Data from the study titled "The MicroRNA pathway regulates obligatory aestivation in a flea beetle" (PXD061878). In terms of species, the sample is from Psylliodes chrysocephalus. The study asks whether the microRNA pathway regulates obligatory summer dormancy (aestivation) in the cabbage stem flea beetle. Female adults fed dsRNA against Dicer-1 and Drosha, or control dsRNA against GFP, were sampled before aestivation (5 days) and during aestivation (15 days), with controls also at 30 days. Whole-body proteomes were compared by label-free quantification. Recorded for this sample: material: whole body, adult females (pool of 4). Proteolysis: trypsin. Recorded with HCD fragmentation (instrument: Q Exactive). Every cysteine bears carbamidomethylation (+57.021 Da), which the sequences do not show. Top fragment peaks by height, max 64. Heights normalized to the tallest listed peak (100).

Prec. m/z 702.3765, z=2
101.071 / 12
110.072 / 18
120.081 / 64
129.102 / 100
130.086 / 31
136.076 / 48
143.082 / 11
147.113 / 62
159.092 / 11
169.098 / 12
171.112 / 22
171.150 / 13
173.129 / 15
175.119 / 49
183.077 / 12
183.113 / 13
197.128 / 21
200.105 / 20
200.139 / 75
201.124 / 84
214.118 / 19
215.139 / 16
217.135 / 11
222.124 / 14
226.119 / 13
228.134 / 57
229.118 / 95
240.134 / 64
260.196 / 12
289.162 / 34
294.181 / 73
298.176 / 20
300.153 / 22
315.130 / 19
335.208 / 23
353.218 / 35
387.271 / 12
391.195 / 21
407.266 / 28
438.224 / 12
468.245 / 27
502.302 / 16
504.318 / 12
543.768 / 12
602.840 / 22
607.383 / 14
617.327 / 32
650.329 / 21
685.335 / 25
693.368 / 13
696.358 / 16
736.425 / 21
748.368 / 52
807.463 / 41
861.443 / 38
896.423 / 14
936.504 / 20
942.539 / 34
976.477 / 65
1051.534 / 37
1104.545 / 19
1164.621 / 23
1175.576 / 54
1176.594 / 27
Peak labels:
* 101.071 = Imm-Q
* 120.081 = Imm-F
* 129.102 = y1-H2O
* 130.086 = y1-NH3
* 147.113 = y1
* 222.124 = b2-H2O
* 240.134 = b2
* 294.181 = y2
* 335.208 = b3-H2O
* 353.218 = b3
* 407.266 = y3
* 468.245 = b4
* 607.383 = y5
* 693.368 = p-H2O 2+
* 736.425 = y6
* 807.463 = y7
* 936.504 = y8
* 1051.534 = y9
* 1164.621 = y10
ID: [-17.0265]-QKLDEAESIIFK
How sure: 0.99
Not ruled out: -
Molecular formula: C64H102N14O21 | Theoretical neutral mass: 1402.7344 Da | Mass error: +2.9 ppm | Explained intensity: 36% | Cleavages seen: 9 of 11 | Taxon: Psylliodes chrysocephalus | Order taken from the database: Q1-K2, S8-I9